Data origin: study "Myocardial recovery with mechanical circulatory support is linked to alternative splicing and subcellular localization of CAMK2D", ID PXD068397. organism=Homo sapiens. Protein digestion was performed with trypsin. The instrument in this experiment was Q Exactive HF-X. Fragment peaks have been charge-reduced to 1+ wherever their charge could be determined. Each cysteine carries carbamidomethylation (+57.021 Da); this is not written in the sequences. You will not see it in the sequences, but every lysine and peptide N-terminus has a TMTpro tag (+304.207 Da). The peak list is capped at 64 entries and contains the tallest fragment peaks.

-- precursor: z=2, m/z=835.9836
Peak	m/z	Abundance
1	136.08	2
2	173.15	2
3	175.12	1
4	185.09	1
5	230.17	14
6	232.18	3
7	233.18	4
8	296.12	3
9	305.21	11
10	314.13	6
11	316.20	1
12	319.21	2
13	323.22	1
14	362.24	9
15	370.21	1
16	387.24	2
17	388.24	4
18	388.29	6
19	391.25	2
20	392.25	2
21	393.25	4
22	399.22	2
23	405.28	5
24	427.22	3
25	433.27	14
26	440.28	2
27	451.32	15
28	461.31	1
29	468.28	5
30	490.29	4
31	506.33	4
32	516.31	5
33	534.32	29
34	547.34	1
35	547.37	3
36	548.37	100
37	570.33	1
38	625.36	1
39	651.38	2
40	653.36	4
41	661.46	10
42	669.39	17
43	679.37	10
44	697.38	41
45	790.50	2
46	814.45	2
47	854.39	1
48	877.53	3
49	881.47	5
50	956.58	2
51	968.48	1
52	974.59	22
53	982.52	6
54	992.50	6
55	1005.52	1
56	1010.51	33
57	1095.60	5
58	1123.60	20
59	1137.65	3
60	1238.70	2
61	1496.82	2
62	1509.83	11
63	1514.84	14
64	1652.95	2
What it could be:
1) GATYPSEIPK, 0.99
Mods: only the fixed ones; Chemical formula: C64[13C]14H125N13[15N]4O22; Bonds covered: 9 of 9; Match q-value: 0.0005; Protein: LIM domain only protein 7 (LMO7, Q8WWI1); Observed mass: 1669.953 Da; Residues whose order the peaks leave open: none
Peak labels: 451.32 y1 | 548.37 y2 | 661.46 y3 | 790.50 y4 | 877.53 y5 | 974.59 y6 | 1137.65 y7 | 1238.70 y8 | 362.24 b1 | 433.27 b2 | 534.32 b3 | 697.38 b4 | 881.47 b6 | 1010.51 b7 | 1123.60 b8 | 956.58 y6-H2O | 516.31 b3-H2O | 679.37 b4-H2O | 992.50 b7-H2O | 405.28 a2 | 506.33 a3 | 669.39 a4 | 982.52 a7 | 1095.60 a8 | 185.09 int PS | 296.12 int PSE-H2O | 314.13 int PSE | 427.22 int PSEI | 136.08 immonium Y | 305.21 intact tag